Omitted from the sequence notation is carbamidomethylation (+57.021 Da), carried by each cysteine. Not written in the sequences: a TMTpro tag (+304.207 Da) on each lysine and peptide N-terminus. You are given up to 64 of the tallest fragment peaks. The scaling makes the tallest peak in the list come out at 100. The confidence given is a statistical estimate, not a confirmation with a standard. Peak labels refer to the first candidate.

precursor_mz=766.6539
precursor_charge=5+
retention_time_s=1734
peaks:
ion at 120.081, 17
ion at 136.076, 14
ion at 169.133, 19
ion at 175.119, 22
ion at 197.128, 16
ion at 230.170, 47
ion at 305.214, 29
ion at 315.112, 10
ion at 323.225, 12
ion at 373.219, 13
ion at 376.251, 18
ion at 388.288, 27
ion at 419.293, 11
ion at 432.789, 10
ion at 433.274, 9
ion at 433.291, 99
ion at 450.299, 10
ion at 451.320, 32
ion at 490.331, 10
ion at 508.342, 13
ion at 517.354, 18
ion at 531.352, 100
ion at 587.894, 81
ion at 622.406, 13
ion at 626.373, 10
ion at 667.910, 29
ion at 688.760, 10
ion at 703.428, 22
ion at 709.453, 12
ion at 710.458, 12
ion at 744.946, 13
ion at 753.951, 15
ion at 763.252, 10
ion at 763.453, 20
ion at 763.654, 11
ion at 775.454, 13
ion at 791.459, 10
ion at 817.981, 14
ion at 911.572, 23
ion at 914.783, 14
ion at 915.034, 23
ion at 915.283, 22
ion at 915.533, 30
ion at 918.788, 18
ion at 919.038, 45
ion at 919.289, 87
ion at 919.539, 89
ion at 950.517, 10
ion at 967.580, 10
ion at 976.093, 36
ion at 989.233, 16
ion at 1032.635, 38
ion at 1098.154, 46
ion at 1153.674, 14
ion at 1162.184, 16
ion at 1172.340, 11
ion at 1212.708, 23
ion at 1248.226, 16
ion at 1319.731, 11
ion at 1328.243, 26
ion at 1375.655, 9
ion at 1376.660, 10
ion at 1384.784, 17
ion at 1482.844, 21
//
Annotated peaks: 175.12 [y1]; 373.22 [y3]; 626.37 [y5]; 911.57 [y10²⁺]; 976.09 [y11²⁺]; 1032.64 [y12²⁺]; 688.76 [y12³⁺]; 1098.15 [y13²⁺]; 1162.18 [y14²⁺]; 1212.71 [y15²⁺]; 1248.23 [y16²⁺]; 1328.24 [y17²⁺]; 1384.78 [y18²⁺]; 1482.84 [y20²⁺]; 376.25 [b1]; 433.27 [b2]; 433.29 [b3²⁺]; 531.35 [b5²⁺]; 587.89 [b6²⁺]; 667.91 [b7²⁺]; 703.43 [b8²⁺]; 753.95 [b9²⁺]; 817.98 [b10²⁺]; 967.58 [y11-NH3²⁺]; 1153.67 [y14-NH3²⁺]; 1319.73 [y17-NH3²⁺]; 744.95 [b9-H2O²⁺]; 763.25 [prec-NH3⁵⁺]; 169.13 [internal-PV-CO]; 197.13 [internal-PV]; 490.33 [internal-GK]; 305.21 [tag ion]; 763.45 [prec-NH3⁵⁺+i]; 763.65 [prec-NH3⁵⁺+2i]
Candidate: AGKPVICATQMLESMIKKPRPTR (confidence 99%)
Chemical formula: C144[13C]28H298N38[15N]8O43S3
Precursor mass error: -2.1 ppm
Protein match: Pyruvate kinase PKM (Pkm, P52480)
Residues: 320-342
Measured neutral mass: 3828.233 Da
Stretches of unproven order: P4-V5, S14-K18, P19-R20, P21-T22

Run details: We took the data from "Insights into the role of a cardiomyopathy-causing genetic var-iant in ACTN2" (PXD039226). The sample was obtained from Mus musculus. Sample conditions: strain: C57BL/6J; material: embryonic heart ventricle; time: embryonic day 15.5; multiplexed genotypes: wild type and homozygous Actn2 p.Met228Thr (6 each). Enzyme used for proteolysis: trypsin. Measured on Q Exactive HF.